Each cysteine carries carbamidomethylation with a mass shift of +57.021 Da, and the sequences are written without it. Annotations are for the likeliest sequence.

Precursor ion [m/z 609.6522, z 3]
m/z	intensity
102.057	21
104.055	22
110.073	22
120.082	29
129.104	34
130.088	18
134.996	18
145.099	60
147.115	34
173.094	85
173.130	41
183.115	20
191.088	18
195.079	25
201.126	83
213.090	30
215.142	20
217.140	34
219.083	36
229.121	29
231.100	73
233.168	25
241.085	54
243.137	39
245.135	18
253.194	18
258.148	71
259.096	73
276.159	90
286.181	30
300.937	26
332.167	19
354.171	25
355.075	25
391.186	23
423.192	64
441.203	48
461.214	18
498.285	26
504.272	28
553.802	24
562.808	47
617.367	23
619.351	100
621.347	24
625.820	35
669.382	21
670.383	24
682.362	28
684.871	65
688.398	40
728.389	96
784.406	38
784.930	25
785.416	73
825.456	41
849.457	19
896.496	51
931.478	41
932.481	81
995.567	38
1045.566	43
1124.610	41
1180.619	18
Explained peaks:
102.057  a(1)
104.055  imm. M
110.073  imm. H
129.104  y(1)-H2O
130.088  y(1)-NH3
147.115  y(1)
173.130  internal-LS-CO
183.115  internal-LS-H2O
191.088  internal-SM-CO
201.126  internal-LS
215.142  internal-EL-CO
217.140  internal-MI-CO
219.083  internal-SM
229.121  internal-EV
231.100  a(2)
241.085  b(2)-H2O
243.137  internal-EL
245.135  internal-MI
258.148  y(2)-H2O
259.096  b(2)
276.159  y(2)
332.167  internal-LSM
354.171  b(3)-H2O
391.186  y(3)
441.203  b(4)-H2O
461.214  internal-ELSM
498.285  y(9)²⁺
504.272  y(4)
553.802  y(10)-H2O²⁺
562.808  y(10)²⁺
619.351  y(11)²⁺
670.383  y(6)-H2O
684.871  y(12)²⁺
688.398  y(6)
728.389  y(13)²⁺
784.930  y(14)²⁺
825.456  y(7)
849.457  y(15)²⁺
896.496  y(8)
995.567  y(9)
1124.610  y(10)
Rank 1: EELSMIEVAHAILDEK
Confidence in the match: 99%
Formula: C79H131N19O28S
Calculated mass: 1825.9132 Da
Precursor mass error: +11.8 ppm
Bonds covered: 14 of 15
Residues whose order the peaks leave open: A11-I12

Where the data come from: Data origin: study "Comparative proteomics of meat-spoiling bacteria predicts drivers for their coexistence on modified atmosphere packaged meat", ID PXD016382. Sample details: material: bacterial cells; medium: meat simulation medium; time: exponential growth phase. Protease: trypsin. The instrument was Q Exactive HF-X, and the fragmentation method was HCD.